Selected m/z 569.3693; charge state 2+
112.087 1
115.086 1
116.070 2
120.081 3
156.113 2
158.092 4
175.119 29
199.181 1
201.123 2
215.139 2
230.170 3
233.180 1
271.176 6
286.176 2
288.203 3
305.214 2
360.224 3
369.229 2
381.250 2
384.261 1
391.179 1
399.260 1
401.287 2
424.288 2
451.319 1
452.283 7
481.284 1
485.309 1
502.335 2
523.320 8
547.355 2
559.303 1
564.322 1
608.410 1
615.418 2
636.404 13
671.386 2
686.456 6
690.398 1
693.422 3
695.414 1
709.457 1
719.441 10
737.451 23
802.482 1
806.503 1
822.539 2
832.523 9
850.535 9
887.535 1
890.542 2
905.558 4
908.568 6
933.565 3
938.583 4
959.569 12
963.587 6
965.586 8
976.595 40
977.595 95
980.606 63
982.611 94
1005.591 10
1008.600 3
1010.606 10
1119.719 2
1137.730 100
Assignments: 175.12: y1 +R, 288.20: y2 +I, 401.29: y3 +I, 502.34: y4 +T, 615.42: y5 +L, 686.46: y6 +A, 452.28: b1 +(+304.21)-F, 523.32: b2 +A, 636.40: b3 +L, 737.45: b4 +T, 850.54: b5 +I, 158.09: y1-NH3, 271.18: y2-NH3, 384.26: y3-NH3, 485.31: y4-NH3, 719.44: b4-H2O, 832.52: b5-H2O, 424.29: a1, 608.41: a3, 709.46: a4, 822.54: a5, 1137.73: precursor, 286.18: int ALT, 399.26: int ALTI, 112.09: imm R-NH3, 120.08: imm F, 305.21: whole tag
Peptide: (+304.21)-FALTIIR
Match confidence: 80%
Other contenders: (+304.21)-FALTLLR - 15%
I/L variants: identical fragment masses.
Neutral mass: 1136.724 Da

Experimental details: The material is from Rattus norvegicus. The sample: material: hippocampus; time: young adult (8 weeks old at start); tmt mix: ethanol gavage and water gavage rats; fraction: 23. Proteolysis was carried out with trypsin. MS/MS acquired on Q Exactive HF.